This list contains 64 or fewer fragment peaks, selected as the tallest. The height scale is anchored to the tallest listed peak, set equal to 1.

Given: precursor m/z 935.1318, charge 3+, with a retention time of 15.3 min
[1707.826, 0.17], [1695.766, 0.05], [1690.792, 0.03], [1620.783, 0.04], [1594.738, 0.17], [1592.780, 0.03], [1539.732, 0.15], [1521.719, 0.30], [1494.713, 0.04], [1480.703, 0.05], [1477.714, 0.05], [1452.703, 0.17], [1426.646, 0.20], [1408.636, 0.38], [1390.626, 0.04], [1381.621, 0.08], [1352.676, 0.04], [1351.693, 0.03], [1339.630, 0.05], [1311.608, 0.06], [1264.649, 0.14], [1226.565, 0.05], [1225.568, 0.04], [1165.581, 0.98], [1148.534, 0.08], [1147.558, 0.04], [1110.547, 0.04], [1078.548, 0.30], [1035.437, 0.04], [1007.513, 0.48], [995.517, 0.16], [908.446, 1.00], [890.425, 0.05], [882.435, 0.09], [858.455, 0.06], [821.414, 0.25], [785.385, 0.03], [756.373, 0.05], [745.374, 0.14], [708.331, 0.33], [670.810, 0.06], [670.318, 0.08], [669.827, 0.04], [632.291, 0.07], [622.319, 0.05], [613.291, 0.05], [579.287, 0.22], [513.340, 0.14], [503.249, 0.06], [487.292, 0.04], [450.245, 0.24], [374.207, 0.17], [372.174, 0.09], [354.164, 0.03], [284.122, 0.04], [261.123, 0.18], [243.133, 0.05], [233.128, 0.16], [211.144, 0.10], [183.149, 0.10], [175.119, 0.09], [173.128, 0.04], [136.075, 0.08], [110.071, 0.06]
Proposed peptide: IPYLEELHLDDNSVSAVSIEEGAFR (confidence 0.99)
Mods: none
Chemical formula: C124H191N31O43
Calculated mass: 2802.3712 Da
Mass error: +0.8 ppm
Share of listed intensity explained: 75%
Bond coverage: 19 of 24
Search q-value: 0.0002
Precursor neutral mass: 2802.374 Da
Fragment matches: y1 = 175.119 | y4 = 450.245 | y5 = 579.287 | y6 = 708.331 | y7 = 821.414 | y8 = 908.446 | y9 = 1007.513 | y10 = 1078.548 | y11 = 1165.581 | y12 = 1264.649 | y13 = 1351.693 | y16 = 1695.766 | b2 = 211.144 | b3 = 374.207 | b4 = 487.292 | b6 = 745.374 | b7 = 858.455 | b8 = 995.517 | b11++ = 669.827 | b12 = 1452.703 | b13 = 1539.732 | b13-H2O = 1521.719 | b14-H2O = 1620.783 | b15-H2O = 1707.826 | a2 = 183.149 | internal-PY-CO = 233.128 | internal-LE = 243.133 | internal-PY = 261.123 | internal-LEE-H2O = 354.164 | internal-LEE = 372.174 | internal-PYLE = 503.249 | internal-PYLEE = 632.291 | immonium H = 110.071 | immonium Y = 136.075

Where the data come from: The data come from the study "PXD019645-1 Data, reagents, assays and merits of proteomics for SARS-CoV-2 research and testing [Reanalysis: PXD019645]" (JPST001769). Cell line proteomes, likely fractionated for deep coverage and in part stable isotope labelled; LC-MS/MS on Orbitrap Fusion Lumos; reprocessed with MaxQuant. Protease: trypsin. The data come from Orbitrap Fusion Lumos.